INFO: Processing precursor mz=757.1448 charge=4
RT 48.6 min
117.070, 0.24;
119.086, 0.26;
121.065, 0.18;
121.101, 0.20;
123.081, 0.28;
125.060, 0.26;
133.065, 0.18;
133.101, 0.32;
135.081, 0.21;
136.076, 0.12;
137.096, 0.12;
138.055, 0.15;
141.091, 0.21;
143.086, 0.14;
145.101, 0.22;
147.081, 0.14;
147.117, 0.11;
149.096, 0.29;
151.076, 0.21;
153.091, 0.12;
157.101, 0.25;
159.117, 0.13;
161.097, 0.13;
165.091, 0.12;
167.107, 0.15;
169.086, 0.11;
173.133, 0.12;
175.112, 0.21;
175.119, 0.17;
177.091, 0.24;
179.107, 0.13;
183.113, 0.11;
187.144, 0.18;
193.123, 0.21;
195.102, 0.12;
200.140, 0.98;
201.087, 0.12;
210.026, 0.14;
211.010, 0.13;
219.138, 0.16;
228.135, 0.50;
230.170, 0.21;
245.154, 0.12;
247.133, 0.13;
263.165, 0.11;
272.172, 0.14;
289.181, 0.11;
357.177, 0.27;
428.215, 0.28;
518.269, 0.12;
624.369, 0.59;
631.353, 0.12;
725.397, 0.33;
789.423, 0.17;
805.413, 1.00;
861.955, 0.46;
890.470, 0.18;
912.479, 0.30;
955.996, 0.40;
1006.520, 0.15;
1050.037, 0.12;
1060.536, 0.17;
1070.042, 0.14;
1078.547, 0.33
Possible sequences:
1. NLEAVETLGSTSTIC[Carbamidomethyl]SDK[TMT6plex]TGTLTQNR [0.99]
Mods: carbamidomethylation on C15 and a TMT 6/10/11-plex tag on K18 | Calculated monoisotopic mass: 3024.5236 Da | Bonds covered: 17 of 25
Annotation: 175.119 = y1, 200.140 = a2, 201.087 = int(EA), 228.135 = b2, 230.170 = intact tag, 357.177 = b3, 428.215 = b4, 518.269 = y4, 624.369 = y9^2, 631.353 = y5, 725.397 = y11^2, 789.423 = y7, 805.413 = y12^2, 861.955 = y13^2, 890.470 = y8, 912.479 = y14^2, 955.996 = y15^2, 1006.520 = y16^2, 1050.037 = y17^2, 1070.042 = y18-17^2, 1078.547 = y18^2

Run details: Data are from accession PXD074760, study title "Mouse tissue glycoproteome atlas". The biological source of the sample is Mus musculus. Sample details: strain: C57BL/6N; material: small intestine; extract: glycopeptide enriched (ZIC-HILIC); sex: 5 male and 5 female mice plus pooled reference in one TMT set. Protein cleavage by trypsin. Instrument = Orbitrap Exploris 240; fragmentation = HCD.